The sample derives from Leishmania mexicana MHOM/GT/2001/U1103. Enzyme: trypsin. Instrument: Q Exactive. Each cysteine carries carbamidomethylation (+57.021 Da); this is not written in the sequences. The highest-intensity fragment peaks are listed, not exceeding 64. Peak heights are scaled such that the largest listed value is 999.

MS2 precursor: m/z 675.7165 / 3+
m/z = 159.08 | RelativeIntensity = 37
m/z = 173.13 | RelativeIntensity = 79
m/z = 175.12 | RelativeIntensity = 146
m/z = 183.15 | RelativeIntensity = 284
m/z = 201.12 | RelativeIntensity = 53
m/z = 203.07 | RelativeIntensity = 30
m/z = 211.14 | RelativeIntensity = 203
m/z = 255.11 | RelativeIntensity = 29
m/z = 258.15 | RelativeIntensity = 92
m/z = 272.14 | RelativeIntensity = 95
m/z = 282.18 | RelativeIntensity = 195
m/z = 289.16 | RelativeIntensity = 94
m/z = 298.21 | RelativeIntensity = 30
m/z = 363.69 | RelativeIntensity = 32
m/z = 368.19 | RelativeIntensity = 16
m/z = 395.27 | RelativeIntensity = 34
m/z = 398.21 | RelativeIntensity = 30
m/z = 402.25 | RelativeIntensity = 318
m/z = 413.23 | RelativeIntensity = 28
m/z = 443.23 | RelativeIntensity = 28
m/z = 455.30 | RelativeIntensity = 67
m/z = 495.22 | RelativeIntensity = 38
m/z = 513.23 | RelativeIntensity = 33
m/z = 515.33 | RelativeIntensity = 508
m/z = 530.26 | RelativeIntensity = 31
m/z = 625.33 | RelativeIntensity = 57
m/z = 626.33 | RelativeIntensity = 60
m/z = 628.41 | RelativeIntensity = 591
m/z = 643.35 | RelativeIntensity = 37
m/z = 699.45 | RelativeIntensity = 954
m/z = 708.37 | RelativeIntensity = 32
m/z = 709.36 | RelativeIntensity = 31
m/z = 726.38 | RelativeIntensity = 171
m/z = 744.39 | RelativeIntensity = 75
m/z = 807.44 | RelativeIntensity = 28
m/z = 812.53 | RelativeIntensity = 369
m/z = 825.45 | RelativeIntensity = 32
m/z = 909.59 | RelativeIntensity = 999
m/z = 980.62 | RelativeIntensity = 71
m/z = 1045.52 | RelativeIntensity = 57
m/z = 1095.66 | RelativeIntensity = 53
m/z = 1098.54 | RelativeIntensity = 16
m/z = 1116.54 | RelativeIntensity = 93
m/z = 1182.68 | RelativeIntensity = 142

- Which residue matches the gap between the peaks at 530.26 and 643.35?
  The difference is 113.09, which corresponds to leucine or isoleucine (L/I), residue mass 113.08.

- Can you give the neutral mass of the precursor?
  2024.128 Da, the result of (m/z minus 1.00728) times 3.

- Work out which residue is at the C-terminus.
  Arginine [R].

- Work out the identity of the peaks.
  y(1) (175.12), y(2) (289.16), y(3) (402.25), y(4) (515.33), y(5) (628.41), y(6) (699.45), y(7) (812.53), y(8) (909.59), y(8) 2+ (455.30), y(9) (980.62), y(10) (1095.66), y(11) (1182.68), b(2) (159.08), b(3) (258.15), b(5) (443.23), b(6) (530.26), b(7) (643.35), b(8) (744.39), b(11) (1045.52), b(12) (1116.54), y(2)-NH3 (272.14), b(6)-NH3 (513.23), b(7)-H2O (625.33), b(8)-H2O (726.38), b(9)-H2O (825.45), b(12)-H2O (1098.54), int SI-CO (173.13), int PL-CO (183.15), int SI (201.12), int SD (203.07), int PL (211.14), int APL (282.18), int LAI (298.21), int PLAI (395.27)

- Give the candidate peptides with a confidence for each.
  TGVANSITVSDAPLAILLNR
How sure: 99%

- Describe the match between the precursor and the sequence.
  Compared with the calculated m/z (675.7161), the error amounts to +0.5 ppm.